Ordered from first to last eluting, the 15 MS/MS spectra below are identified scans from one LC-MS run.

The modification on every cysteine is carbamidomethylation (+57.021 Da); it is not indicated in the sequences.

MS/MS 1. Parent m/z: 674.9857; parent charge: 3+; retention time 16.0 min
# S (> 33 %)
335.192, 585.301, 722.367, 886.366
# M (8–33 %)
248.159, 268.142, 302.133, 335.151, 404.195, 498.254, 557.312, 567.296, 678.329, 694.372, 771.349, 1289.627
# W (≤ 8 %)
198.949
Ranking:
1. QRQATHQTSVDADSYSTK [fairly confident]
Source protein: Uncharacterized protein (LMXM_04_0690, E9AK52)
Location: 125-142
Fragment annotation:
| m/z | ion |
|---|---|
| 248.159 | y2 |
| 268.142 | b2-NH3 |
| 302.133 | int(SVD) |
| 335.192 | y3 |
| 498.254 | y4 |
| 567.296 | b5-H2O |
| 694.372 | a6 |
| 722.367 | b6 |
| 771.349 | y7 |

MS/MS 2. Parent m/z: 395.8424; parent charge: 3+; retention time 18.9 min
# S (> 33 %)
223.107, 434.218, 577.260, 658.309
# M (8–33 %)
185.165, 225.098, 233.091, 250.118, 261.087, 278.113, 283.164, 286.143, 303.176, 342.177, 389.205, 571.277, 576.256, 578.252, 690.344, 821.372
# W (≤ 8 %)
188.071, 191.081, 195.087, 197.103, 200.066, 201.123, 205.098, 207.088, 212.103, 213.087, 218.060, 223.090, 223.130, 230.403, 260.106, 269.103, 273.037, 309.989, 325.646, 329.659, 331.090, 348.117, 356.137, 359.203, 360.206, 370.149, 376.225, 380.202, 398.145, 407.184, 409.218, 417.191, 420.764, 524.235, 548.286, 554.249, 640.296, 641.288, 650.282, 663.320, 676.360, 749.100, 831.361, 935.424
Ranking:
1. SYNYSHMQR [confident]
Source protein: EF-hand domain-containing protein (LMXM_15_1340, E9AQC6)
Location: 316-324
Fragment annotation:
| m/z | ion |
|---|---|
| 197.103 | int(SH-CO) |
| 207.088 | int(SH-H2O) |
| 223.107 | a2 |
| 225.098 | int(SH) |
| 233.091 | b2-H2O |
| 250.118 | int(YN-CO) |
| 260.106 | int(MQ) |
| 278.113 | int(YN) |
| 286.143 | y4²⁺ |
| 303.176 | y2 |
| 329.659 | y5²⁺ |
| 348.117 | b3-NH3 |
| 356.137 | int(SHM) |
| 417.191 | y3-NH3 |
| 434.218 | y3 |
| 554.249 | y4-NH3 |
| 571.277 | y4 |
| 640.296 | y5-H2O |
| 641.288 | y5-NH3 |
| 658.309 | y5 |
| 821.372 | y6 |
| 935.424 | y7 |

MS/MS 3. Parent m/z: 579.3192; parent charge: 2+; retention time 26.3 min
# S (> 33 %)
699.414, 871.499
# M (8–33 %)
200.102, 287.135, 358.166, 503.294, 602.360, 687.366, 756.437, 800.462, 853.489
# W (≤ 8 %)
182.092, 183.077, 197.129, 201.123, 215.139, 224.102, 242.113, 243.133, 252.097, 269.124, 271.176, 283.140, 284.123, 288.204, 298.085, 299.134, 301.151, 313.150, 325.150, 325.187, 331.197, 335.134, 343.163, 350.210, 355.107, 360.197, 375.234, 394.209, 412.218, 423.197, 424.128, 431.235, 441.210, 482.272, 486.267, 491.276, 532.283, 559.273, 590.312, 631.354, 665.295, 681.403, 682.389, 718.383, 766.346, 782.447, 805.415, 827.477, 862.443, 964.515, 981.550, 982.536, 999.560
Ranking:
1. SAQATPVQSLR [confident]
Source protein: Nuclear pore protein (LMXM_36_2510, E9AT28)
Location: 498-508
Fragment annotation:
| m/z | ion |
|---|---|
| 197.129 | int(PV) |
| 200.102 | int(AQ) |
| 201.123 | int(SL) |
| 269.124 | b3-H2O |
| 271.176 | y2-NH3 |
| 283.140 | int(QAT-H2O) |
| 287.135 | b3 |
| 288.204 | y2 |
| 301.151 | int(QAT) |
| 325.187 | int(PVQ) |
| 350.210 | y6²⁺ |
| 375.234 | y3 |
| 412.218 | int(PVQS) |
| 441.210 | b5-H2O |
| 486.267 | y4-NH3 |
| 491.276 | y9-H2O²⁺ |
| 503.294 | y4 |
| 602.360 | y5 |
| 681.403 | y6-H2O |
| 682.389 | y6-NH3 |
| 699.414 | y6 |
| 782.447 | y7-H2O |
| 800.462 | y7 |
| 853.489 | y8-H2O |
| 871.499 | y8 |
| 981.550 | y9-H2O |
| 982.536 | y9-NH3 |
| 999.560 | y9 |

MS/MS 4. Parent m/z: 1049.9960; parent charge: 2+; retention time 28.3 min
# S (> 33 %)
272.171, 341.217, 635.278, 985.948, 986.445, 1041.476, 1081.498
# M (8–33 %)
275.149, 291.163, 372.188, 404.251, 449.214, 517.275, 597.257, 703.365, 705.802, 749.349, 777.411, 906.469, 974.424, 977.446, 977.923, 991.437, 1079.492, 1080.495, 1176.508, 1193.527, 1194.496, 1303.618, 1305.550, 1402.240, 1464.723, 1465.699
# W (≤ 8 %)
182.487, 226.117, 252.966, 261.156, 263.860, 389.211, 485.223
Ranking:
1. RYEADRAESDEFLQQNK [fairly confident]
Source protein: Paraflagellar rod protein-like protein (LMXM_27_1850, E9AZ87)
Location: 295-311
Fragment annotation:
| m/z | ion |
|---|---|
| 261.156 | y2 |
| 372.188 | y3-NH3 |
| 389.211 | y3 |
| 449.214 | b3 |
| 517.275 | y4 |
| 597.257 | b10²⁺ |
| 635.278 | b5 |
| 777.411 | y6 |
| 906.469 | y7 |
| 974.424 | b8-NH3 |
| 1041.476 | prec-NH3²⁺ |
| 1176.508 | b10-NH3 |
| 1193.527 | b10 |
| 1305.550 | b11-NH3 |
| 1464.723 | y12 |

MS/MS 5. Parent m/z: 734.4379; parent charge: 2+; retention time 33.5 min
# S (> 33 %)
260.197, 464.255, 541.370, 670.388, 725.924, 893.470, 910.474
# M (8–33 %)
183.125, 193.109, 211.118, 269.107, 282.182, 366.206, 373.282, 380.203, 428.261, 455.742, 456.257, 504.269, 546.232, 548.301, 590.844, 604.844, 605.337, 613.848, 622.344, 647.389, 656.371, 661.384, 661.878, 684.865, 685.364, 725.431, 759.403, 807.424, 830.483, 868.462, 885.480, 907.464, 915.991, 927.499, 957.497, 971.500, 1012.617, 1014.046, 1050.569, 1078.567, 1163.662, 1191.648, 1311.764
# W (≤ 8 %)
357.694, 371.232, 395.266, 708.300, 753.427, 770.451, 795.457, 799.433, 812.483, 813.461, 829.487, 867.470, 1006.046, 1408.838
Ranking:
1. RAVESLRDPALLK [confident]
Source protein: Rib72 protein-like protein (LMXM_36_6380, E9AU74)
Location: 476-488
Fragment annotation:
| m/z | ion |
|---|---|
| 211.118 | b2-NH3 |
| 260.197 | y2 |
| 282.182 | int(PAL) |
| 373.282 | y3 |
| 395.266 | int(PALL) |
| 428.261 | a4 |
| 455.742 | b8-NH3²⁺ |
| 456.257 | b4 |
| 464.255 | b8²⁺ |
| 504.269 | b9-NH3²⁺ |
| 541.370 | y5 |
| 548.301 | b10²⁺ |
| 604.844 | b11²⁺ |
| 647.389 | y12-H2O²⁺ |
| 656.371 | b6 |
| 661.384 | b12²⁺ |
| 725.431 | prec-H2O²⁺ |
| 725.924 | prec-NH3²⁺ |
| 795.457 | b7-NH3 |
| 812.483 | b7 |
| 910.474 | b8-NH3 |
| 927.499 | b8 |
| 1012.617 | y9 |
| 1078.567 | b10-NH3 |
| 1191.648 | b11-NH3 |
| 1311.764 | y12 |

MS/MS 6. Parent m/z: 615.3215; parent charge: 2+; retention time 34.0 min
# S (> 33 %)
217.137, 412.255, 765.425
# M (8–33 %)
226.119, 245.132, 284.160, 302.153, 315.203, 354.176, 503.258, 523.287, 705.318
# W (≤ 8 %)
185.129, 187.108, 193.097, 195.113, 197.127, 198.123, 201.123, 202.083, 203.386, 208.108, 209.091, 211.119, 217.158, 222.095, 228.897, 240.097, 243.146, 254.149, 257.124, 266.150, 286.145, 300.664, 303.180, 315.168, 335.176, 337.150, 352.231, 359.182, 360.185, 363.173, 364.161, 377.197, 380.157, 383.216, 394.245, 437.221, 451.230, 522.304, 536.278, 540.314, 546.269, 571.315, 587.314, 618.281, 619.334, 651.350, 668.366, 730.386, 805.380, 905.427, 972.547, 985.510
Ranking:
1. MLGYPQQPPAK [confident]
Source protein: Heat shock protein DNAJ (LMXM_27_2400, E9AZE9)
Location: 345-355
Fragment annotation:
| m/z | ion |
|---|---|
| 195.113 | int(PP) |
| 198.123 | int(PQ-CO) |
| 201.123 | y2-NH3 |
| 217.137 | a2 |
| 226.119 | int(PQ) |
| 245.132 | b2 |
| 257.124 | int(QQ) |
| 266.150 | int(PPA) |
| 302.153 | b3 |
| 315.203 | y3 |
| 354.176 | int(PQQ) |
| 383.216 | y7²⁺ |
| 394.245 | y4-H2O |
| 412.255 | y4 |
| 451.230 | int(PQQP) |
| 523.287 | y5-NH3 |
| 540.314 | y5 |
| 651.350 | y6-NH3 |
| 668.366 | y6 |
| 765.425 | y7 |
| 985.510 | y9 |

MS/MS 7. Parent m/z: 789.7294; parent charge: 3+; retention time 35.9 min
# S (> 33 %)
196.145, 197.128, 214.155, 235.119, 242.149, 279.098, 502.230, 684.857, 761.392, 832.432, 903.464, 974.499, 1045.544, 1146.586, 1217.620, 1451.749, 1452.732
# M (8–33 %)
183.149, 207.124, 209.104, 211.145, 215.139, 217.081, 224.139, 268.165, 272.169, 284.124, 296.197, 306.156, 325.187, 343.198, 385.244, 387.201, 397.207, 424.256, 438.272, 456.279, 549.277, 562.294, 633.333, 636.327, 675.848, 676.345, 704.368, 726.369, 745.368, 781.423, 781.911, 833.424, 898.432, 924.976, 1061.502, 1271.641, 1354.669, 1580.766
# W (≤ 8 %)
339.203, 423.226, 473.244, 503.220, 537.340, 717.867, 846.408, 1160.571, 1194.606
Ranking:
1. QIYDPAVEPHATAAAAGAAGTTQR [confident]
Source protein: AAA+ ATPase domain-containing protein (LMXM_08_1000, E9AMH4)
Location: 1197-1220
Fragment annotation:
| m/z | ion |
|---|---|
| 207.124 | int(PH-CO) |
| 209.104 | int(HA) |
| 214.155 | a2 |
| 224.139 | b2-H2O |
| 235.119 | int(PH) |
| 242.149 | b2 |
| 268.165 | int(PAV) |
| 279.098 | int(YD) |
| 284.124 | int(DPA) |
| 306.156 | int(PHA) |
| 387.201 | b3-H2O |
| 397.207 | int(PAVE) |
| 502.230 | b4-H2O |
| 503.220 | b4-NH3 |
| 549.277 | int(PHATAA) |
| 562.294 | y5 |
| 633.333 | y6 |
| 704.368 | y7 |
| 717.867 | y16-NH3²⁺ |
| 726.369 | y16²⁺ |
| 761.392 | y8 |
| 832.432 | y9 |
| 898.432 | b8-H2O |
| 903.464 | y10 |
| 974.499 | y11 |
| 1045.544 | y12 |
| 1146.586 | y13 |
| 1217.620 | y14 |
| 1354.669 | y15 |
| 1451.749 | y16 |
| 1580.766 | y17 |

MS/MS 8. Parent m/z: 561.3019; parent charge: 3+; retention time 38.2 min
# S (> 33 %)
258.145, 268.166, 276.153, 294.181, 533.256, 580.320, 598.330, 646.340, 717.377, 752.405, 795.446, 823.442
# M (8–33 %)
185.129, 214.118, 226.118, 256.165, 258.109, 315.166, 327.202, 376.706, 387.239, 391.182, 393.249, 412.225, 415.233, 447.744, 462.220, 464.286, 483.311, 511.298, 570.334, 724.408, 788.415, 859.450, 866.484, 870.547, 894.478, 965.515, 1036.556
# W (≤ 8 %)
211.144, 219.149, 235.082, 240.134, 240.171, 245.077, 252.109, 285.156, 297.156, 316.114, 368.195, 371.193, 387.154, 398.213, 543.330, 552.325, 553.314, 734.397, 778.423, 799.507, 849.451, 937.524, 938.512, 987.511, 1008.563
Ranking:
1. RPSGLSPGAAAALAADEK [confident]
Source protein: Uncharacterized protein (LMXM_31_0360, E9B2F7)
Location: 341-358
Fragment annotation:
| m/z | ion |
|---|---|
| 185.129 | int(AL) |
| 214.118 | int(AAA) |
| 226.118 | int(PGA) |
| 245.077 | int(DE) |
| 256.165 | int(AAL) |
| 258.109 | int(AAD) |
| 258.145 | y2-H2O |
| 276.153 | y2 |
| 285.156 | int(AAAA) |
| 297.156 | int(PGAA) |
| 316.114 | int(ADE) |
| 327.202 | int(AAAL) |
| 368.195 | b8-NH3²⁺ |
| 371.193 | int(LAAD) |
| 376.706 | b8²⁺ |
| 391.182 | y3 |
| 398.213 | b4 |
| 412.225 | b9²⁺ |
| 447.744 | b10²⁺ |
| 462.220 | y4 |
| 511.298 | b5 |
| 533.256 | y5 |
| 570.334 | a6 |
| 580.320 | b6-H2O |
| 598.330 | b6 |
| 646.340 | y6 |
| 717.377 | y7 |
| 724.408 | a8 |
| 734.397 | b8-H2O |
| 752.405 | b8 |
| 788.415 | y8 |
| 795.446 | a9 |
| 823.442 | b9 |
| 859.450 | y9 |
| 866.484 | a10 |
| 894.478 | b10 |
| 937.524 | a11 |
| 965.515 | b11 |
| 987.511 | y11 |
| 1008.563 | a12 |
| 1036.556 | b12 |

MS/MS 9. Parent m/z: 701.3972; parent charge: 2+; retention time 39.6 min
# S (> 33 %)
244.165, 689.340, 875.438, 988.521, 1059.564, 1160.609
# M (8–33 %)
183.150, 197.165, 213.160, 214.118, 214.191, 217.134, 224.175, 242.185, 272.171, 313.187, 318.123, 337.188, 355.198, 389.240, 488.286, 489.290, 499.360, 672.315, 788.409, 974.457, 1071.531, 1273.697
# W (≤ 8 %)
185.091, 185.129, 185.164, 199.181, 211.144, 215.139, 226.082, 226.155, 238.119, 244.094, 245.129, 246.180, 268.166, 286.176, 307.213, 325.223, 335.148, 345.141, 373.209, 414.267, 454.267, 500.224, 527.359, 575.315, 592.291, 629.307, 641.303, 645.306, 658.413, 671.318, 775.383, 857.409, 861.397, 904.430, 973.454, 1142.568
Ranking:
1. KLTALSVPASVCR [confident]
Source protein: Uncharacterized protein (LMXM_22_1280, E9AVW0)
Location: 344-356
Fragment annotation:
| m/z | ion |
|---|---|
| 185.129 | int(AL) |
| 214.191 | a2 |
| 215.139 | int(LT) |
| 224.175 | b2-H2O |
| 242.185 | b2 |
| 268.166 | int(VPA) |
| 286.176 | int(LTA) |
| 318.123 | y2-NH3 |
| 325.223 | b3-H2O |
| 335.148 | y2 |
| 355.198 | int(SVPA) |
| 373.209 | int(TALS) |
| 414.267 | b4 |
| 499.360 | a5 |
| 527.359 | b5 |
| 592.291 | y5 |
| 671.318 | y6-H2O |
| 672.315 | y6-NH3 |
| 689.340 | y6 |
| 788.409 | y7 |
| 875.438 | y8 |
| 988.521 | y9 |
| 1059.564 | y10 |
| 1160.609 | y11 |
| 1273.697 | y12 |

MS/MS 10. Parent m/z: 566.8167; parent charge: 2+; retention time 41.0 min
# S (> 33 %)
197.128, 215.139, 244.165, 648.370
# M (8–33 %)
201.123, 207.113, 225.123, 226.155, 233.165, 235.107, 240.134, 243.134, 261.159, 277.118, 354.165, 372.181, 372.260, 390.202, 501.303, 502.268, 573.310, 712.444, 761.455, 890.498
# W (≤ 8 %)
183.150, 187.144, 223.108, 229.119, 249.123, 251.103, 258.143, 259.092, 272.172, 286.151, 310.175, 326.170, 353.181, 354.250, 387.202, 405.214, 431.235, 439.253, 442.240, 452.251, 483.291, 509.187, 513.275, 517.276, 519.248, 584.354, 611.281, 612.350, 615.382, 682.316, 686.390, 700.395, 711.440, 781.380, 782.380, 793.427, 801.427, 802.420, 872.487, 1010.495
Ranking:
1. ELEIFEKPK [confident]
Source protein: EF-hand domain-containing family member C2 (LMXM_25_1460, E9AXM7)
Location: 488-496
Fragment annotation:
| m/z | ion |
|---|---|
| 215.139 | a2 |
| 225.123 | b2-H2O |
| 226.155 | y2-H2O |
| 233.165 | int(IF-CO) |
| 240.134 | int(EK-H2O) |
| 243.134 | b2 |
| 244.165 | y2 |
| 249.123 | int(FE-CO) |
| 258.143 | int(EK) |
| 261.159 | int(IF) |
| 277.118 | int(FE) |
| 354.165 | b3-H2O |
| 354.250 | y3-H2O |
| 372.260 | y3 |
| 387.202 | int(FEK-H2O) |
| 390.202 | int(EIF) |
| 405.214 | int(FEK) |
| 483.291 | y4-H2O |
| 501.303 | y4 |
| 502.268 | int(FEKP) |
| 519.248 | int(EIFE) |
| 648.370 | y5 |
| 761.455 | y6 |
| 872.487 | y7-H2O |
| 890.498 | y7 |

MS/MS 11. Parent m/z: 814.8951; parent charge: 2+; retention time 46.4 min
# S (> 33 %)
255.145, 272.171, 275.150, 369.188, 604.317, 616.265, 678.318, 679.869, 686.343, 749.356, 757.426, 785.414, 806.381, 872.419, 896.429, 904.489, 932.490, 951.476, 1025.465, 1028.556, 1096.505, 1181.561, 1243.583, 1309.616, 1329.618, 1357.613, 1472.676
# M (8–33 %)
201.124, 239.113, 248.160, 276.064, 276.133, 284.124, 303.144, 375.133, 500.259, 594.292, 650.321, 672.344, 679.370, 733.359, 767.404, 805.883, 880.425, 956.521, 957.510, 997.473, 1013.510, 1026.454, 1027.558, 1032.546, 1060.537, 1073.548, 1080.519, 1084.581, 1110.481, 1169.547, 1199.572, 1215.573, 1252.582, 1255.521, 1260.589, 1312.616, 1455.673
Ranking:
1. RYGATEAFEAFNPR [confident]
Source protein: Cilia- and flagella-associated protein 61 N-terminal domain-containing protein (LMXM_26_0650, E9AY44)
Location: 1094-1107
Fragment annotation:
| m/z | ion |
|---|---|
| 255.145 | y2-NH3 |
| 272.171 | y2 |
| 303.144 | b2-NH3 |
| 369.188 | y3-NH3 |
| 604.317 | y5 |
| 650.321 | a6 |
| 678.318 | b6 |
| 733.359 | y6 |
| 749.356 | b7 |
| 805.883 | prec-H2O²⁺ |
| 806.381 | prec-NH3²⁺ |
| 880.425 | y7 |
| 896.429 | b8 |
| 951.476 | y8 |
| 997.473 | a9 |
| 1025.465 | b9 |
| 1080.519 | y9 |
| 1096.505 | b10 |
| 1181.561 | y10 |
| 1215.573 | a11 |
| 1243.583 | b11 |
| 1252.582 | y11 |
| 1309.616 | y12 |
| 1329.618 | a12 |
| 1357.613 | b12 |
| 1472.676 | y13 |
Probably co-isolated: EVRVDSVFQQSEACDVCSVTK [z=3] - y2 248.160, y5 594.292, b6 686.343, b7 785.414, b9 1060.537, y11 1255.521

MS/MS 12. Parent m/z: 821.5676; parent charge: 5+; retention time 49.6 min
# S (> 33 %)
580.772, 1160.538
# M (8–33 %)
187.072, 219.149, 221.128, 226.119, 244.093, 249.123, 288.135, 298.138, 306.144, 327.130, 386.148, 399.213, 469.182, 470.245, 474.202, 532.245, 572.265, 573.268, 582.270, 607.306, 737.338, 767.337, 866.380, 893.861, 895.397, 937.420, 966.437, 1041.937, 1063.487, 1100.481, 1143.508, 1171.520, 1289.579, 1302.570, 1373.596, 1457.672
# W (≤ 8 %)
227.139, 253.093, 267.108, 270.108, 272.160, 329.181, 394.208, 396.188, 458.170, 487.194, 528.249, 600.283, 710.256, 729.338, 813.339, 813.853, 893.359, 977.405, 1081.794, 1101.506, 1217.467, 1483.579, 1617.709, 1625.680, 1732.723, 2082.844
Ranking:
1. TAVGEGTFVPGACTIHEAYAMAHDCPAEPPAQCHASHR [fairly confident]
Source protein: Uncharacterized protein (LMXM_31_0360, E9B2F7)
Location: 191-228
Fragment annotation:
| m/z | ion |
|---|---|
| 187.072 | int(GE) |
| 221.128 | int(TF-CO) |
| 226.119 | int(PGA) |
| 244.093 | int(GEG) |
| 249.123 | int(TF) |
| 253.093 | int(HD) |
| 267.108 | int(HE) |
| 272.160 | b3 |
| 288.135 | int(GTF-H2O) |
| 298.138 | int(PAE) |
| 306.144 | int(GTF) |
| 329.181 | b4 |
| 386.148 | int(PGAC) |
| 394.208 | int(PPAQ) |
| 399.213 | y3 |
| 458.170 | int(CPAE) |
| 470.245 | y4 |
| 487.194 | int(PGACT) |
| 532.245 | y9²⁺ |
| 572.265 | y10-NH3²⁺ |
| 580.772 | y10²⁺ |
| 600.283 | int(PGACTI) |
| 607.306 | y5 |
| 729.338 | y13²⁺ |
| 767.337 | y6 |
| 895.397 | y7 |
| 966.437 | y8 |
| 1063.487 | y9 |
| 1143.508 | y10-NH3 |
| 1160.538 | y10 |
| 1289.579 | y11 |
| 1457.672 | y13 |
| 1617.709 | y14 |
| 1732.723 | y15 |

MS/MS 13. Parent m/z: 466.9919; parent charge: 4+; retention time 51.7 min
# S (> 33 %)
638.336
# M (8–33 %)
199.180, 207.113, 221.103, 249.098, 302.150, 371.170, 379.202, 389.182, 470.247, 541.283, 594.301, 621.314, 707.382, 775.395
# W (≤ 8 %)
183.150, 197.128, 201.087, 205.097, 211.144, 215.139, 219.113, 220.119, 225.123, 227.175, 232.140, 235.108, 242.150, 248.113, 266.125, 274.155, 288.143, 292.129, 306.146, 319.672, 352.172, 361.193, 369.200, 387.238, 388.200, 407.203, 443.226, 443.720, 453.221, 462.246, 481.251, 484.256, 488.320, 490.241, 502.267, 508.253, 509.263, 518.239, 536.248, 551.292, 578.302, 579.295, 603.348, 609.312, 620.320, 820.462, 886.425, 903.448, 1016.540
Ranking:
1. LPGFSFAELQHPATHGR [confident]
Source protein: Rib72 protein-like protein (LMXM_36_6380, E9AU74)
Location: 15-31
Fragment annotation:
| m/z | ion |
|---|---|
| 183.150 | a2 |
| 201.087 | int(AE) |
| 205.097 | int(GF) |
| 207.113 | int(FS-CO) |
| 211.144 | b2 |
| 219.113 | int(FA) |
| 232.140 | y2 |
| 235.108 | int(FS) |
| 242.150 | int(LQ) |
| 266.125 | int(QH) |
| 292.129 | int(GFS) |
| 302.150 | int(PGF) |
| 306.146 | int(SFA) |
| 319.672 | y6²⁺ |
| 352.172 | y3-NH3 |
| 369.200 | y3 |
| 388.200 | y7²⁺ |
| 389.182 | int(PGFS) |
| 407.203 | int(HPAT) |
| 443.226 | y8-H2O²⁺ |
| 443.720 | y8-NH3²⁺ |
| 453.221 | y4-NH3 |
| 470.247 | y4 |
| 484.256 | b5-H2O |
| 502.267 | b5 |
| 508.253 | int(ELQH) |
| 536.248 | int(PGFSF) |
| 541.283 | y5 |
| 620.320 | y6-H2O |
| 621.314 | y6-NH3 |
| 638.336 | y6 |
| 775.395 | y7 |
| 886.425 | y8-NH3 |
| 903.448 | y8 |
| 1016.540 | y9 |

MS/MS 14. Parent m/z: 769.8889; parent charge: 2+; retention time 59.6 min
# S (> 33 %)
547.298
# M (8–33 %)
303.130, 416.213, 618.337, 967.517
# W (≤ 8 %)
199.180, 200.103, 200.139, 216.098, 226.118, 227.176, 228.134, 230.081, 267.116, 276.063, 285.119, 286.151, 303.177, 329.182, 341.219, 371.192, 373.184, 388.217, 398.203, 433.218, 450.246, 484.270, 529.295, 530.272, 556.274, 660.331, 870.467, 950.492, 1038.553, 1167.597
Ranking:
1. AAGATEAPPIPAWMR [fairly confident]
Source protein: 4-hydroxybenzoate polyprenyltransferase, mitochondrial (LMXM_28_1320, E9AZV1)
Location: 431-445
Fragment annotation:
| m/z | ion |
|---|---|
| 200.103 | b3 |
| 660.331 | y5 |
| 870.467 | y7 |
| 950.492 | y8-NH3 |
| 967.517 | y8 |
| 1038.553 | y9 |
| 1167.597 | y10 |

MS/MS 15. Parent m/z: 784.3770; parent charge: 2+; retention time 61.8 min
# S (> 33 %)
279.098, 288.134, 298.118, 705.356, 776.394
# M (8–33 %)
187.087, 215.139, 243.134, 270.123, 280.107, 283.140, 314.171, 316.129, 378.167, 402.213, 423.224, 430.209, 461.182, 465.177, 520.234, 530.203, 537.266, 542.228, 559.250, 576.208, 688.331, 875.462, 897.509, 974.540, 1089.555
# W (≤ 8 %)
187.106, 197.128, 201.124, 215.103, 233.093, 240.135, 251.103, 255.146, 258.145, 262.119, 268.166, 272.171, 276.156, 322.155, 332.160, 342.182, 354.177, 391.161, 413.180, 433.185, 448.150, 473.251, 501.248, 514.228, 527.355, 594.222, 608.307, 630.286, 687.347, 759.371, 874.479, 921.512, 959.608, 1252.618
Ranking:
1. EWYDVVAPANFEK [confident]
Source protein: Small ribosomal subunit protein eS1 (LmxM_34_0400a_1, E8NHI0)
Location: 29-41
Fragment annotation:
| m/z | ion |
|---|---|
| 187.106 | int(DV-CO) |
| 215.103 | int(DV) |
| 240.135 | int(APA) |
| 251.103 | int(YD-CO) |
| 258.145 | y2-H2O |
| 262.119 | int(NF) |
| 268.166 | int(VAP) |
| 276.156 | y2 |
| 279.098 | int(YD) |
| 283.140 | int(PAN) |
| 288.134 | a2 |
| 298.118 | b2-H2O |
| 314.171 | int(DVV) |
| 316.129 | b2 |
| 354.177 | int(APAN) |
| 378.167 | int(YDV) |
| 391.161 | int(NFE) |
| 423.224 | y3 |
| 430.209 | int(PANF) |
| 461.182 | b3-H2O |
| 465.177 | int(WYD) |
| 537.266 | y4 |
| 559.250 | int(PANFE) |
| 576.208 | b4-H2O |
| 594.222 | b4 |
| 608.307 | y5 |
| 687.347 | y6-H2O |
| 688.331 | y6-NH3 |
| 705.356 | y6 |
| 759.371 | y7-NH3 |
| 776.394 | y7 |
| 875.462 | y8 |
| 1089.555 | y10 |
| 1252.618 | y11 |

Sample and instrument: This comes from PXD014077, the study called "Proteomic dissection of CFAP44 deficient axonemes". The analysed material came from Leishmania mexicana MHOM/GT/2001/U1103. Sample conditions: strain: MHOM/GT/2001/U1103 Cas9 T7; material: flagellar skeletons (axonemes) of promastigotes; genotype: parental (Cas9 T7); extract: detergent- and salt-insoluble flagellar skeleton fraction. Proteolytic enzyme: trypsin. Measured on Q Exactive (HCD).